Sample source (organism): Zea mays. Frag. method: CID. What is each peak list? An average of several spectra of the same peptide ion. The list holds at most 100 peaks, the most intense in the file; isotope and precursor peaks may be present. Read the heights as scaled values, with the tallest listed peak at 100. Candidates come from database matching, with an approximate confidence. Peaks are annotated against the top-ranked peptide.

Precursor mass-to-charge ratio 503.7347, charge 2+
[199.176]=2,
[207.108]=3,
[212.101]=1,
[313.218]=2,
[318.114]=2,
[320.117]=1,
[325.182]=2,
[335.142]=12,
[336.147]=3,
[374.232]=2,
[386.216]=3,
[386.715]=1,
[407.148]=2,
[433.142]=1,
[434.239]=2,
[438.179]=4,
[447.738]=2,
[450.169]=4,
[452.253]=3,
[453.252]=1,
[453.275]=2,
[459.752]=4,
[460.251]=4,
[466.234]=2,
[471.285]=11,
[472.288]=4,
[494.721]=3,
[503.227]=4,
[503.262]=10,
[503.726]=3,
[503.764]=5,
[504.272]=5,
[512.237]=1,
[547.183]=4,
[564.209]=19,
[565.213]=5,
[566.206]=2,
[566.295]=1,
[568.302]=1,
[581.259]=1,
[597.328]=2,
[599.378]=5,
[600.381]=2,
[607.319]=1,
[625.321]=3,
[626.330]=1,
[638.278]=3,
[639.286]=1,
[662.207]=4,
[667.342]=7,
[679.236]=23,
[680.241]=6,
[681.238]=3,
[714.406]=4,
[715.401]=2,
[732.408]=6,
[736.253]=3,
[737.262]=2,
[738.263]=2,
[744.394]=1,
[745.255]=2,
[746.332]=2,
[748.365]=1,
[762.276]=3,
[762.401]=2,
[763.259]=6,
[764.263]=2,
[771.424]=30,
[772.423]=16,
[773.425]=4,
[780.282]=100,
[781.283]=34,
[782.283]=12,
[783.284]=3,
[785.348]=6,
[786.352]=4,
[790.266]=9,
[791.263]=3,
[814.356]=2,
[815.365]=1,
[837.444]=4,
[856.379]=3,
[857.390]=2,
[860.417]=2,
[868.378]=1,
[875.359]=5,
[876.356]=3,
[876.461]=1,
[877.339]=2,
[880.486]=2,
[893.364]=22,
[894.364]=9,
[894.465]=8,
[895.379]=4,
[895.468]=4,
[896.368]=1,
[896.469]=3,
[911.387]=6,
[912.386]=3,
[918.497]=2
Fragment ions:
335.142	y2 +C[Carbamidomethyl]R
450.169	y3 +D
564.209	y4 +N
679.236	y5 +D
780.282	y6 +T
893.364	y7 +L
318.114	y2-NH3
433.142	y3-NH3
547.183	y4-NH3
662.207	y5-NH3
762.276	y6-H2O
763.259	y6-NH3
875.359	y7-H2O
438.179	y7-H2O++
199.176	a2
494.721	parent-H2O++
503.726	parent++
336.147	y2 13C
565.213	y4 13C
680.241	y5 13C
681.238	y5 13C2
764.263	y6-NH3 13C
781.283	y6 13C
782.283	y6 13C2
783.284	y6 13C3
876.356	y7-H2O 13C
894.364	y7 13C
895.379	y7 13C2
896.368	y7 13C3
Peptide call: LLTDNDC[Carbamidomethyl]R 99%
Chemical formula: C39H67N13O16S
Theoretical neutral mass: 1005.4549 Da
Explained intensity: 54%